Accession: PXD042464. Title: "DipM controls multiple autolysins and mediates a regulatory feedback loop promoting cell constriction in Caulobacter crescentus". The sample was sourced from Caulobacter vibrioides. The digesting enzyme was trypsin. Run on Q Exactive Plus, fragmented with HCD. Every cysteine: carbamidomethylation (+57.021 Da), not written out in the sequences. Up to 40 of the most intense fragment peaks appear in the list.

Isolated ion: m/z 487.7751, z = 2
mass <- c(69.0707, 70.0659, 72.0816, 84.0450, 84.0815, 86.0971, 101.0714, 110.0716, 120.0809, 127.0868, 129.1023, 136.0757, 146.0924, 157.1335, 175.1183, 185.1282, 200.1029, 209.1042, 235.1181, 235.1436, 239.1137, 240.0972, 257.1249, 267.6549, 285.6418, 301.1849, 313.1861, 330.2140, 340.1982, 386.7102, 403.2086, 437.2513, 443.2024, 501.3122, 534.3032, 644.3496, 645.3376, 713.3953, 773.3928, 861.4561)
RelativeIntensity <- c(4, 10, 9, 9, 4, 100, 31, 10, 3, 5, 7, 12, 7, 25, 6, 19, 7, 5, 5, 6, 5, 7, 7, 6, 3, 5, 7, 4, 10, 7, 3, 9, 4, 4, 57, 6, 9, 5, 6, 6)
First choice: IAQQPPHAL, secure
Mods: none | Chemical formula: C44H71N13O12 | Explained intensity: 77% | Bond coverage: 7 of 8 | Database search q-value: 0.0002 | Protein: 3-hydroxybutyryl-CoA dehydratase (CCNA_02658, A0A0H3CCN9) | Protein's organism: Caulobacter vibrioides | Observed mass: 973.536 Da | Peptide ends: one end was not made by the enzyme
Ion assignments: {"y3+": 340.1982, "y4+": 437.2513, "y5+": 534.3032, "y5++": 267.6549, "y8+": 861.4561, "b2+": 185.1282, "b3+": 313.1861, "b7++": 386.7102, "y6-NH3+": 645.3376, "y7-NH3+": 773.3928, "a2+": 157.1335, "int AQ": 200.1029, "int HA": 209.1042, "int PH": 235.1181, "int QQ": 257.1249, "int PPHA": 403.2086, "immonium P": 70.0659, "immonium Q-NH3": 84.0450, "immonium L/I": 86.0971, "immonium Q": 101.0714, "immonium H": 110.0716}